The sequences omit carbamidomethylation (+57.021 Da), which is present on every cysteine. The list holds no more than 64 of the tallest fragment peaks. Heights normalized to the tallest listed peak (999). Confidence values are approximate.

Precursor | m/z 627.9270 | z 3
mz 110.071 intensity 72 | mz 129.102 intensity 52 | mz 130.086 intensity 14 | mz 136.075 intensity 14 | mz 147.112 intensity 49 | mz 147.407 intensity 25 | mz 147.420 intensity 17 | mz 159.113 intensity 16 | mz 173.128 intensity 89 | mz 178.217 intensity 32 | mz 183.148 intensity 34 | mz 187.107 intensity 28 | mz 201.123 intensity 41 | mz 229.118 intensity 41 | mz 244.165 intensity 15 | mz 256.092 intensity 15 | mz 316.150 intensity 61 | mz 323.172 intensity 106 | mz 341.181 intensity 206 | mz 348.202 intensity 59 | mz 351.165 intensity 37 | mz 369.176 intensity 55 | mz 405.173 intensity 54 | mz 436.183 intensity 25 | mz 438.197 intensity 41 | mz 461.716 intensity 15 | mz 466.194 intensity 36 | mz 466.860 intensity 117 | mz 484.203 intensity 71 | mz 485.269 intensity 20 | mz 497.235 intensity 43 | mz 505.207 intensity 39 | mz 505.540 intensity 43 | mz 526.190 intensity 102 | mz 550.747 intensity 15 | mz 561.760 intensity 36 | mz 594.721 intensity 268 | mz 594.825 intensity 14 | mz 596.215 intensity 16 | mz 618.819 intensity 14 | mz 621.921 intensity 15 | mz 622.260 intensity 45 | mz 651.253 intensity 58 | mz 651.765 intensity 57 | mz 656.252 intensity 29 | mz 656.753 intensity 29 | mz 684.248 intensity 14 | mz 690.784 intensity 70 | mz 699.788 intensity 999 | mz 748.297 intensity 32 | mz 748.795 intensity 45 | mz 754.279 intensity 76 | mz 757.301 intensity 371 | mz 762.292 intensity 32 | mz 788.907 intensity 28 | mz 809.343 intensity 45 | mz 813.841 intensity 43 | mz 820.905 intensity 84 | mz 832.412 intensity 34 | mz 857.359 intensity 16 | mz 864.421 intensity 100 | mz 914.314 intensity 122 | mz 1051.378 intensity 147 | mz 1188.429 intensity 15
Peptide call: (pyro)-QGSLDPLHHCGTCCEK, 99%
Modifications: cyclisation to pyroglutamate on the N-terminus; Formula: C75H116N24O27S3; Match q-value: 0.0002; Residues whose order the peaks leave open: Q1-G2, P6-L7, G11-T12, C14-E15
Labelled peaks: y1+ 147.112, y3+ 436.183, y4+ 596.215, y6+ 754.279, y7+ 914.314, y8+ 1051.378, y8++ 526.190, y9+ 1188.429, y9++ 594.721, y11++ 699.788, y12++ 757.301, y13++ 813.841, y14++ 857.359, b3+ 256.092, b4+ 369.176, b5+ 484.203, y1-H2O+ 129.102, y1-NH3+ 130.086, y11-H2O++ 690.784, y12-H2O++ 748.297, b4-H2O+ 351.165, b5-H2O+ 466.194, a4+ 341.181, p-H2O+++ 621.921, int. SL-CO 173.128, int. SL 201.123, int. LD 229.118, int. SLD 316.150, int. PLH 348.202, Imm-H 110.071, y12-H2O++ 13C 748.795

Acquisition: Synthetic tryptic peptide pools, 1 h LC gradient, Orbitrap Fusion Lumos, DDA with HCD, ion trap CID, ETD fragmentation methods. Sample conditions: run type: standard; material: synthetic tryptic peptide pool. The fragments were produced by HCD. Source: synthetic peptides.